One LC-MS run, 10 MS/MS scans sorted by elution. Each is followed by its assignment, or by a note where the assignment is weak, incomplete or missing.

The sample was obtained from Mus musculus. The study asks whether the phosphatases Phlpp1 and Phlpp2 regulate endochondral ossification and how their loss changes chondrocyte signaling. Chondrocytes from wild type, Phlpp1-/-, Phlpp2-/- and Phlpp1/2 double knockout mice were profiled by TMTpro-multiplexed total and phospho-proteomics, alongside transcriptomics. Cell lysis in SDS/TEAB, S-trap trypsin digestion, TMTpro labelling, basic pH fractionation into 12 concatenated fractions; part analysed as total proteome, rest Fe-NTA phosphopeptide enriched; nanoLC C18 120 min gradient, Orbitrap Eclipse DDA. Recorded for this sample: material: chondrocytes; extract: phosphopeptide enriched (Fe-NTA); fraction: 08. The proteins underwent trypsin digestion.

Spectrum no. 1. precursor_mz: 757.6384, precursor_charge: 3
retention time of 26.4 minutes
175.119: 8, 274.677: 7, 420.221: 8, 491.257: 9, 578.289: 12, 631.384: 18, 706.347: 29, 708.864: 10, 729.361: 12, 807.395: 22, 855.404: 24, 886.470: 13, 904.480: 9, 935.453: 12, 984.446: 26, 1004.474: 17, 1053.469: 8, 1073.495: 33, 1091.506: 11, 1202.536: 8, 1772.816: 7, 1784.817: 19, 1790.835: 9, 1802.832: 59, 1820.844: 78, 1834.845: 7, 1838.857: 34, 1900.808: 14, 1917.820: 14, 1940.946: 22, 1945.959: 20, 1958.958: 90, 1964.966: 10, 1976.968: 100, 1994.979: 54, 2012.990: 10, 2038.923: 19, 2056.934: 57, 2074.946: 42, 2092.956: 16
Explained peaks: y(1) 175.119; y(4) 420.221; y(5) 491.257; y(6) 578.289; y(8) 706.347; y(9) 807.395; y(10) 935.453; b(2)(2+) 274.677; b(3) 729.361; y(11)-H3PO4 1004.474; y(12)-H3PO4 1091.506; b(3)-H3PO4 631.384; b(5)-H3PO4 855.404; b(6)-H3PO4 984.446
Likeliest peptide: [TMTpro]-SRT[Phospho]GS[Phospho]ESS[Phospho]QTGASATSGR (weak, 60%); or [TMTpro]-S[Phospho]RTGS[Phospho]ESS[Phospho]QTGASATSGR (very weak, 20%); or [TMTpro]-SRT[Phospho]GSES[Phospho]S[Phospho]QTGASATSGR (very weak, 10%); or [TMTpro]-SRT[Phospho]GS[Phospho]ES[Phospho]SQTGASATSGR (very weak, 5%)
Taxon: Mus musculus
Measured neutral mass: 2269.893 Da

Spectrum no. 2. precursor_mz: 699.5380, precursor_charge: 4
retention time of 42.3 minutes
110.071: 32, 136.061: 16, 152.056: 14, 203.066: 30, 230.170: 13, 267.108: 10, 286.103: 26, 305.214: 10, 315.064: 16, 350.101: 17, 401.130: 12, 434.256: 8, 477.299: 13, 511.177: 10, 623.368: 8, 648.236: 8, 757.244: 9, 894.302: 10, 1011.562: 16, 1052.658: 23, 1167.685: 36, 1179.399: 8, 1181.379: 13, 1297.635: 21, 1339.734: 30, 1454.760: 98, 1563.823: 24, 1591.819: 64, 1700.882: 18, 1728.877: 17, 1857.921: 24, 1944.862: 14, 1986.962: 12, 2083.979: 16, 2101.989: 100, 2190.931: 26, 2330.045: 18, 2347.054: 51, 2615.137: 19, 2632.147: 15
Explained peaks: b(1) 434.256; b(3)(2+) 477.299; b(4) 1052.658; b(5) 1167.685; b(7) 1339.734; b(8) 1454.760; b(9) 1591.819; b(10) 1728.877; b(11) 1857.921; b(12) 1986.962; b(13) 2101.989; y(2)-H3PO4 203.066; y(3)-H3PO4 350.101; b(13)-H2O 2083.979; b(15)-H2O 2330.045; a(9) 1563.823; a(10) 1700.882; internal HE 267.108; internal HEED 511.177; imm H 110.071; intact tag 305.214
Likeliest peptide: [TMTpro]-ESK[TMTpro]VN[Deamidated]GDDHHEEDMDM[Oxidation]S[Phospho]D (weak, 50%)
Measured neutral mass: 2794.123 Da

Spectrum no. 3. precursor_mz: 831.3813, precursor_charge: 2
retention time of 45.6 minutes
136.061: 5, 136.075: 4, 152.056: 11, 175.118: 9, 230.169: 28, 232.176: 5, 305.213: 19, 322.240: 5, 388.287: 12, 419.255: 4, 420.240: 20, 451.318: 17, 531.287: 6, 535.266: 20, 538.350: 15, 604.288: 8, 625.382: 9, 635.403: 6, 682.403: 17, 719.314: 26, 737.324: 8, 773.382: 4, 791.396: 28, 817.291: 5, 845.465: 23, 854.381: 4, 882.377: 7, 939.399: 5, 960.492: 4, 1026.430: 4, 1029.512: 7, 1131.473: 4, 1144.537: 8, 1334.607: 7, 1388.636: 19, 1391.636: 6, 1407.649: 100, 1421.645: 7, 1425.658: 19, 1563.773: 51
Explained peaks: y(1) 451.318; y(2) 538.350; y(3) 625.382; y(4) 682.403; y(5) 845.465; y(6) 960.492; b(1) 420.240; b(2) 535.266; b(4) 817.291; y(7)-H3PO4 1029.512; y(8)-H3PO4 1144.537; b(3)-H3PO4 604.288; b(4)-H3PO4 719.314; b(5)-H3PO4 882.377; b(6)-H3PO4 939.399; b(7)-H3PO4 1026.430; imm Y 136.075; intact tag 305.213
Likeliest peptide: [TMTpro]-DDS[Phospho]DYGSSK[TMTpro] (very strong, 99%)
Monoisotopic mass: 1660.7479 Da
Precursor error: +0.1 ppm
Taxon: Mus musculus
Measured neutral mass: 1660.748 Da

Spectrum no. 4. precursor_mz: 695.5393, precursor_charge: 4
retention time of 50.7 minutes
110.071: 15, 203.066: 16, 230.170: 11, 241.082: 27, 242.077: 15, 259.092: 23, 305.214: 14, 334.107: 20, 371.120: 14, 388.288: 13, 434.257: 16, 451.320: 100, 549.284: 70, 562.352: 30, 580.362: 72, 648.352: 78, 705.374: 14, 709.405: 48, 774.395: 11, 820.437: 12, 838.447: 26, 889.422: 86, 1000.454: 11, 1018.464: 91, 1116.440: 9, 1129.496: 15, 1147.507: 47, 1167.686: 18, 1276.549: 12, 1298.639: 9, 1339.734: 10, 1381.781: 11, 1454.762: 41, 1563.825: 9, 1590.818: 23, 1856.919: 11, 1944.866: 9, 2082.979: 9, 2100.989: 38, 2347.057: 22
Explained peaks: b(1) 434.257; b(5) 1167.686; b(7) 1339.734; b(8) 1454.762; y(2)-H3PO4 203.066; y(3)-H3PO4 334.107; imm H 110.071; intact tag 305.214
Likeliest peptide: [TMTpro]-ESK[TMTpro]VN[Deamidated]GDDHHEEDMDMS[Phospho]D (weak, 55%)
Measured neutral mass: 2778.128 Da

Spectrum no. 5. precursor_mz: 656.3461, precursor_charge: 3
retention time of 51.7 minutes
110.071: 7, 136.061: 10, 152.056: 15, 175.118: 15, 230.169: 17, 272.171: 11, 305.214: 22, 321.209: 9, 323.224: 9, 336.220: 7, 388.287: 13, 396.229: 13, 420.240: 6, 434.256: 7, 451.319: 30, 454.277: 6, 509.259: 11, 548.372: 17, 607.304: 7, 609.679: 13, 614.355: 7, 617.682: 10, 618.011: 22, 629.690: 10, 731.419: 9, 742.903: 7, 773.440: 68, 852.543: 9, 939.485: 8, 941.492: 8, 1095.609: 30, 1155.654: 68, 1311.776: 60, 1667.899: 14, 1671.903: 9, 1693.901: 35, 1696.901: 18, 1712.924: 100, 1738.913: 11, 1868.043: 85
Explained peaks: y(1) 175.118; y(2) 272.171; b(2) 852.543; y(4)-H2O 454.277; intact tag 305.214
Likeliest peptide: [TMTpro]-K[TMTpro]DEN[Deamidated]Y[Phospho]RSLPR (very weak, 35%)
Measured neutral mass: 1966.016 Da

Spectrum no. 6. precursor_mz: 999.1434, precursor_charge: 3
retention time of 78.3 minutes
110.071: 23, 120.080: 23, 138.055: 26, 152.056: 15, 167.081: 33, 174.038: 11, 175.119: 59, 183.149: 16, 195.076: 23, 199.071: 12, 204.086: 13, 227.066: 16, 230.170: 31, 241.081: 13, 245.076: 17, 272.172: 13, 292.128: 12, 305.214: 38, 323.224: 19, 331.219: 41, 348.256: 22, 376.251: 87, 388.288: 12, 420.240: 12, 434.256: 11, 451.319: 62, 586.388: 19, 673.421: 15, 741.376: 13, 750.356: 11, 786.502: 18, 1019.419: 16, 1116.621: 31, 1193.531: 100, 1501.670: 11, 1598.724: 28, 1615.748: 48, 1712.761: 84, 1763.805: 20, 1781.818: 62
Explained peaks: y(1) 175.119; y(2) 331.219; y(11) 1193.531; y(15) 1615.748; b(1) 376.251; b(3) 586.388; b(4) 673.421; b(5) 786.502; b(8) 1116.621; y(14)-NH3 1501.670; y(15)-NH3 1598.724; y(17)-H3PO4 1781.818; a(1) 348.256; intact tag 305.214
Likeliest peptide: [TMTpro]-APISLSQDPS[Phospho]PPLN[Deamidated]GSTTSC[Carbamidomethyl]GPDRR (strong, 85%)
Monoisotopic mass: 2994.4079 Da
Precursor error: +0.2 ppm
Taxon: Mus musculus
Measured neutral mass: 2994.408 Da

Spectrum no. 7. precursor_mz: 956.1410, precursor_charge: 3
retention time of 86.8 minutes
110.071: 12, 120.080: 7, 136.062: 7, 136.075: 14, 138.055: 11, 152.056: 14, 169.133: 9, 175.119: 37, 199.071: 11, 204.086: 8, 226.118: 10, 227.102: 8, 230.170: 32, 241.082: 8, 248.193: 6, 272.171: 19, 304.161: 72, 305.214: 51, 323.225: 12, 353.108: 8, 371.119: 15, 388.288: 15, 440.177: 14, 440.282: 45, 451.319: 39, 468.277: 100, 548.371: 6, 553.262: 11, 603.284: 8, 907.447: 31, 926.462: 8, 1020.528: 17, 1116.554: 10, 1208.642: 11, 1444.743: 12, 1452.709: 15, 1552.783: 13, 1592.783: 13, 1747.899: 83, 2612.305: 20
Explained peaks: y(1) 175.119; y(2) 304.161; y(7) 1208.642; y(9) 1452.709; y(12) 1747.899; b(1) 468.277; b(6)-H3PO4 907.447; b(7)-H3PO4 1020.528; a(1) 440.282; imm Y 136.075; intact tag 305.214
Likeliest peptide: [TMTpro]-YPSGS[Phospho]EIPVVEDEEK[TMTpro]VDER as its M+1 isotope (weak, 50%); or [TMTpro]-YPS[Phospho]GSEIPVVEDEEK[TMTpro]VDER as its M+1 isotope (very weak, 35%)
Taxon: Mus musculus
Measured neutral mass: 2865.401 Da (M+1 peak)

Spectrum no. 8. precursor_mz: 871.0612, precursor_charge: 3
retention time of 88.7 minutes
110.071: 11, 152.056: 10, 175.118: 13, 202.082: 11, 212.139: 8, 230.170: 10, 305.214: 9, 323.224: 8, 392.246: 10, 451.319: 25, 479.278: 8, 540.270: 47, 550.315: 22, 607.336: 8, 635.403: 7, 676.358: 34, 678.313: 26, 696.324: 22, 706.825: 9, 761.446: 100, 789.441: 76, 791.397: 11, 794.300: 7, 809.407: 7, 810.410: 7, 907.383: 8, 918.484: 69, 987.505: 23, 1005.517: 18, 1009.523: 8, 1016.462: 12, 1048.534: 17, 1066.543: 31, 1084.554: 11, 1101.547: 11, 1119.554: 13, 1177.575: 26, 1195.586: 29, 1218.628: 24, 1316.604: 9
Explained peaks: y(1) 175.118; y(4) 540.270; y(6) 794.300; y(7) 907.383; b(1) 392.246; b(2) 479.278; b(3) 550.315; b(4) 607.336; b(7) 1016.462; b(10) 1316.604; y(6)-H3PO4 696.324; y(7)-H3PO4 809.407; y(9)-H3PO4 1009.523; y(10)-H3PO4 1066.543; y(11)-H3PO4 1195.586; b(5)-H3PO4 676.358; b(6)-H3PO4 789.441; b(7)-H3PO4 918.484; b(8)-H3PO4 1005.517; b(9)-H3PO4 1119.554; b(10)-H3PO4 1218.628; internal SN 202.082; imm H 110.071; intact tag 305.214; y(7)-H3PO4+i 810.410
Likeliest peptide: [TMTpro]-SSAGS[Phospho]LESNVEGSIISS[Phospho]PHMR as its M+2 isotope (strong, 90%); or [TMTpro]-SSAGS[Phospho]LESNVEGSIIS[Phospho]SPHMR as its M+2 isotope (very weak, 5%)
Monoisotopic mass: 2608.1566 Da
Taxon: Mus musculus
Measured neutral mass: 2610.162 Da (M+2 peak)

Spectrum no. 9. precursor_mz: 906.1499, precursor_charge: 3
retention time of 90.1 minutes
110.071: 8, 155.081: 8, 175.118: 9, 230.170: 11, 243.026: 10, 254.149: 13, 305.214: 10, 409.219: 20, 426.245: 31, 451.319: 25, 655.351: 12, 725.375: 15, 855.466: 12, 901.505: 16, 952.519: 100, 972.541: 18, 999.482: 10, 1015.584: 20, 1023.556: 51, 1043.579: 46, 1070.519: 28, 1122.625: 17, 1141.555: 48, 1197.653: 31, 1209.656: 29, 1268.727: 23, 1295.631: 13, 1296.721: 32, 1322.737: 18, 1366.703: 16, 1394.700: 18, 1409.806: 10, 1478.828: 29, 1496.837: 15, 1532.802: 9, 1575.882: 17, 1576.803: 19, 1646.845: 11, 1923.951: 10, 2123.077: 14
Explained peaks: y(1) 175.118; y(4) 426.245; y(6) 655.351; y(8) 855.466; y(9) 952.519; y(10) 1023.556; y(11) 1122.625; y(12) 1209.656; y(13) 1322.737; y(15) 1478.828; y(16) 1575.882; b(7) 1141.555; b(9) 1295.631; b(10) 1394.700; y(4)-NH3 409.219; b(5)-H2O 901.505; b(6)-H2O 972.541; b(12)-H2O 1576.803; internal PG 155.081; internal PGV 254.149; intact tag 305.214
Likeliest peptide: [TMTpro]-RLSEEAC[Trioxidation]PGVLSVAPTVTQPPGR (strong, 85%)
Monoisotopic mass: 2715.4186 Da
Precursor error: +3.4 ppm
Taxon: Mus musculus
Measured neutral mass: 2715.428 Da

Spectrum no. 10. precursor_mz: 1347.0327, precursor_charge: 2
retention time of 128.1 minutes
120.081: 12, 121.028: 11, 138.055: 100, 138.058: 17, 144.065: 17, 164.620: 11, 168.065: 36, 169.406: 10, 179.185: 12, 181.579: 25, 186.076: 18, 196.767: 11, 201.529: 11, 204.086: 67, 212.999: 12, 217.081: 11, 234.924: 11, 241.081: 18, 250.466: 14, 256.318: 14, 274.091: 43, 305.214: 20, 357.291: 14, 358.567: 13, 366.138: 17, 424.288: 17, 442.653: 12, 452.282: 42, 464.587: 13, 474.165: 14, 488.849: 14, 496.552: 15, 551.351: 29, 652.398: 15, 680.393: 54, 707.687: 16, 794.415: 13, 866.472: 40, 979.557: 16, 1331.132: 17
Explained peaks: b(1) 452.282; b(2) 551.351; b(3) 680.393; b(4) 866.472; b(5) 979.557; y(2)-H2O 217.081; a(1) 424.288; a(3) 652.398; imm F 120.081; intact tag 305.214
Likeliest peptide: [TMTpro]-FVEWLQNAEEES[Phospho]ES[Phospho]EGEES as its M+1 isotope (moderate, 70%); or [TMTpro]-FVEWLQNAEEES[Phospho]ESEGEES[Phospho] as its M+1 isotope (very weak, 10%); or [TMTpro]-FVEWLQNAEEESES[Phospho]EGEES[Phospho] as its M+1 isotope (very weak, 5%)
Taxon: Mus musculus
Measured neutral mass: 2692.051 Da (M+1 peak)